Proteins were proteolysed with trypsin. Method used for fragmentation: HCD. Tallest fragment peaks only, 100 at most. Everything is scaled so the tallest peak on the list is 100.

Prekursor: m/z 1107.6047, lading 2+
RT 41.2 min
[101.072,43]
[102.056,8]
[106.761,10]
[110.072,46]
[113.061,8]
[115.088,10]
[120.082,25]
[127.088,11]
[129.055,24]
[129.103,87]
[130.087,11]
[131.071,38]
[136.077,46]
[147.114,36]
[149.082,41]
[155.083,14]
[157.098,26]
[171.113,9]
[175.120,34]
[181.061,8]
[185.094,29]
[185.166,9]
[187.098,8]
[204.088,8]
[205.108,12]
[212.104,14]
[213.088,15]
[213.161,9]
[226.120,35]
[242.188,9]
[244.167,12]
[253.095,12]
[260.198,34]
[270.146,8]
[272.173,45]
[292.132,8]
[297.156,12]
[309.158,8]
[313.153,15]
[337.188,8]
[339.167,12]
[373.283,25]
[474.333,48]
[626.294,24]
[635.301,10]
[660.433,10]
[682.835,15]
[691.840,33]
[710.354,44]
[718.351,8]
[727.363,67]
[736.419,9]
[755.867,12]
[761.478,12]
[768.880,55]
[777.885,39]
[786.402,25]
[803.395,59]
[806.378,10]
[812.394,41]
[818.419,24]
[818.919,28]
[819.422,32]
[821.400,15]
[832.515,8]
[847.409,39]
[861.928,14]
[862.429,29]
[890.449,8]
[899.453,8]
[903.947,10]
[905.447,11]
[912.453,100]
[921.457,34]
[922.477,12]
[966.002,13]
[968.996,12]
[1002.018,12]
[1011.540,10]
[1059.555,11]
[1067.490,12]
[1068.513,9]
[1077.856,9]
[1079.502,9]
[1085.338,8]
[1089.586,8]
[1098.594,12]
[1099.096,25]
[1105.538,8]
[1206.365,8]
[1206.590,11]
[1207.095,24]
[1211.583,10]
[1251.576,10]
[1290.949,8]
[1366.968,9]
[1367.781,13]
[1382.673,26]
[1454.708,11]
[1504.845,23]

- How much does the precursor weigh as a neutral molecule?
  2213.195 Da, i.e. (m/z − 1.00728) × 2.

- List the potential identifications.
  1. IVASSHDHGYTTLATSVTLLK (0.99)

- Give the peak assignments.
  y_1 (147.114), y_2 (260.198), y_3 (373.283), y_4 (474.333), y_6 (660.433), y_7 (761.478), y_8 (832.515), y_13 (1367.781), y_14 (1504.845), y_17^2 (922.477), y_18^2 (966.002), b_2 (213.161), b_7 (710.354), b_8 (847.409), b_10 (1067.490), b_12^2 (635.301), b_13 (1382.673), b_13^2 (691.840), b_14^2 (727.363), b_15^2 (777.885), b_16^2 (821.400), b_18^2 (921.457), y_1-18 (129.103), y_1-17 (130.087), y_2-18 (242.188), b_12-18 (1251.576), b_12-18^2 (626.294), b_13-18^2 (682.835), b_14-18^2 (718.351), b_15-18^2 (768.880), b_16-18^2 (812.394), b_17-18^2 (861.928), b_18-18^2 (912.453), b_19-18^2 (968.996), a_2 (185.166), precursor-18^2 (1098.594), precursor-17^2 (1099.096), internal-VA (171.113), internal-HD (253.095), immonium H (110.072), immonium Y (136.077), b_17-18^2 13C (862.429)

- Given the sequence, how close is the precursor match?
  Since the calculated m/z is 1107.5919, the error works out to +11.6 ppm.

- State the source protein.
  Isoform B of SWI/SNF-related matrix-associated actin-dependent regulator of chromatin subfamily B member 1 (SMARCB1, Q12824-2), residues 63 to 83.